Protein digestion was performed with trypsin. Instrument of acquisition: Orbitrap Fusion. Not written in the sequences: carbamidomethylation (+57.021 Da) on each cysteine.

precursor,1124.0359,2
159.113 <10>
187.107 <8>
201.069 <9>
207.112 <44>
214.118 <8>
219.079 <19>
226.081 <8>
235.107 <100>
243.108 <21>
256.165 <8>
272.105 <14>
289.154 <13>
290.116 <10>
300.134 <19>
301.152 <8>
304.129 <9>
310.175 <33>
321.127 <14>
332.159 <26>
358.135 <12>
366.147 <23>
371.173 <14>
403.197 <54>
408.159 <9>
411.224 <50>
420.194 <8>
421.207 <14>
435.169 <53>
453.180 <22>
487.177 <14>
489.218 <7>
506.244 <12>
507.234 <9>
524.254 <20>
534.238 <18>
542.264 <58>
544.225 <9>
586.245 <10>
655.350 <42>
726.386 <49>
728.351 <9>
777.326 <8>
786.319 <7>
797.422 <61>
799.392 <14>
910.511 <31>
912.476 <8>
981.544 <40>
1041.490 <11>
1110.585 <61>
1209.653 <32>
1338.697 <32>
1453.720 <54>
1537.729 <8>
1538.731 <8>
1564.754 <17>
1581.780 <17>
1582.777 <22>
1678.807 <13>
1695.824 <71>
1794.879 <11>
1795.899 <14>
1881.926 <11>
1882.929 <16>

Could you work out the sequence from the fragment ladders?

Precursor record: m/z 1124.0359 | charge 2+ | neutral mass 2246.057 Da.

With water plus a proton (19.018) as the starting point, the y ladder from the C-terminus reads:
y2 310.175: +291.157 = a gap that fits K + Y (order open)
y3 411.224: +101.049 = T
y4 542.264: +131.040 = M
y5 655.350: +113.086 = L/I
y6 726.386: +71.036 = A
y7 797.422: +71.036 = A
y8 910.511: +113.089 = L/I
y9 981.544: +71.033 = A
y10 1110.585: +129.041 = E
y11 1209.653: +99.068 = V
y12 1338.697: +129.044 = E
y13 1453.720: +115.023 = D
y14 1581.780: +128.060 = Q
y15 1695.824: +114.044 = N
y16 1794.879: +99.055 = V
y17 1881.926: +87.047 = S
Gap from the last y ion to MH+: 365.14 = a stretch that the mass alone does not identify

Start at 1.007 (a proton) and follow the b series from the N-terminus:
b2 235.107: +234.100 = a gap that fits A + Y, or F + S, or H + P (order open)
b3 366.147: +131.040 = M
b4 453.180: +87.033 = S

So far the sequence reads <234.100>MSVNQDEVEALAALMT<291.157>, with masses in place of the unread parts. L is written for L/I.

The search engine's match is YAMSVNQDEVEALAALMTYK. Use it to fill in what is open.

234.100 Da is YA, whose residues add up to 234.100.
291.157 Da is YK, whose residues add up to 291.158.
Its calculated mass is 2246.060 Da, and the precursor gives 2246.057.

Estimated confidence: confident, 99%
Ion assignments: 310.18: y2+ | 411.22: y3+ | 542.26: y4+ | 655.35: y5+ | 726.39: y6+ | 797.42: y7+ | 910.51: y8+ | 981.54: y9+ | 1110.59: y10+ | 1209.65: y11+ | 1338.70: y12+ | 1453.72: y13+ | 1581.78: y14+ | 1695.82: y15+ | 1794.88: y16+ | 1881.93: y17+ | 235.11: b2+ | 366.15: b3+ | 453.18: b4+ | 524.25: y4-H2O+ | 1564.75: y14-NH3+ | 1678.81: y15-NH3+ | 435.17: b4-H2O+ | 534.24: b5-H2O+ | 777.33: b7-NH3+ | 207.11: a2+ | 159.11: int(SV-CO) | 187.11: int(SV) | 201.07: int(MS-H2O) | 214.12: int(VN) | 219.08: int(MS) | 243.11: int(NQ) | 256.17: int(ALA) | 272.11: int(AMS-H2O) | 290.12: int(AMS) | 301.15: int(SVN) | 358.14: int(NQD) | 487.18: int(NQDE) | 1582.78: y14+ 13C | 1882.93: y17+ 13C